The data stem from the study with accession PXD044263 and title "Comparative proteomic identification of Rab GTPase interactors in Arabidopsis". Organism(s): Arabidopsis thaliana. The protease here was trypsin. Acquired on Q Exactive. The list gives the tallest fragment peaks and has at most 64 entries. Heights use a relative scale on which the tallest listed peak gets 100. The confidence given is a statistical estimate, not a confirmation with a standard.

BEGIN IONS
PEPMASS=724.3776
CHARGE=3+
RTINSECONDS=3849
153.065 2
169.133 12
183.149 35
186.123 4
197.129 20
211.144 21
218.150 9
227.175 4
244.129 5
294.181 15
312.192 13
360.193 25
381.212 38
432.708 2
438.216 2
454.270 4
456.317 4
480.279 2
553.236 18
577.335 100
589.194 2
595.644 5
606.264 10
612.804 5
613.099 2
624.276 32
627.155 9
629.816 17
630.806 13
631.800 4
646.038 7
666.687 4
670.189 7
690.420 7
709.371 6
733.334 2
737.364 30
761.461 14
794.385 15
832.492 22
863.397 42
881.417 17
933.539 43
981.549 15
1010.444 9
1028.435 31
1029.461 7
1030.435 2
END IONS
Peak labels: 218.15 is y2 +AK, 381.21 is y3 +Y, 480.28 is y4 +V, 577.34 is y5 +P, 690.42 is y6 +L, 761.46 is y7 +A, 832.49 is y8 +A, 933.54 is y9 +T, 553.24 is b5, 624.28 is b6 +A, 737.36 is b7 +I, 794.39 is b8 +G, 881.42 is b9 +S, 1028.44 is b10 +M(+15.99), 709.37 is y14-NH3++, 606.26 is b6-H2O, 863.40 is b9-H2O, 1010.44 is b10-H2O, 186.12 is a2, 169.13 is internal-PV-CO, 183.15 is internal-PL-CO, 197.13 is internal-PV, 211.14 is internal-PL, 244.13 is internal-TAA, 294.18 is internal-PLT-H2O, 312.19 is internal-PLT, 360.19 is internal-PVY, 454.27 is internal-PLTAA
Suggested sequence: NVDHSAIGSM(+15.99)PLTAALPVYAK
How sure: 99%
Molecular formula: C96H155N25O30S | Error: +0.8 ppm | Neutral mass: 2170.111 Da | Order taken from the database: N1-S5, P11-L12, A20-K21